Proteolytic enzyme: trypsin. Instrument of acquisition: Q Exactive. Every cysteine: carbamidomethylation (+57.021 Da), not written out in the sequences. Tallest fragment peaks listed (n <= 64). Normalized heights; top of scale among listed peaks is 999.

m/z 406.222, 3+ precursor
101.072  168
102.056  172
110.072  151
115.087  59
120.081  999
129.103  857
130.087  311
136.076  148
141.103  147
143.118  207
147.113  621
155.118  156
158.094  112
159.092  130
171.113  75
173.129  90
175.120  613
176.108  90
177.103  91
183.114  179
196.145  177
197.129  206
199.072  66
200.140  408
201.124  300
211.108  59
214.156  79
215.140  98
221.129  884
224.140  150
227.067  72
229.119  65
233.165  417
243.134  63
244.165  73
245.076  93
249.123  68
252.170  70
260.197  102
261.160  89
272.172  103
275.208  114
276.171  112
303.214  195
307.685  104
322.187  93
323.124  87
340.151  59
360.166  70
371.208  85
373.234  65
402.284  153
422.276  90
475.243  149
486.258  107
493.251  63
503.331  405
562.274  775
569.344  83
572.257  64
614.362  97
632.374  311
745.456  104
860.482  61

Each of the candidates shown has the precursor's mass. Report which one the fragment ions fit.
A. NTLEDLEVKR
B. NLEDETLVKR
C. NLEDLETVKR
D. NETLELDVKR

C

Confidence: very high
Peak labels:
  175.120 y1
  303.214 y2
  402.284 y3
  503.331 y4
  252.170 y4(2+)
  632.374 y5
  745.456 y6
  373.234 y6(2+)
  860.482 y7
  158.094 y1-17
  614.362 y5-18
  307.685 y5-18(2+)
  486.258 y8-18(2+)
  211.108 b2-17
  340.151 b3-17
  200.140 a2
  102.056 Imm-E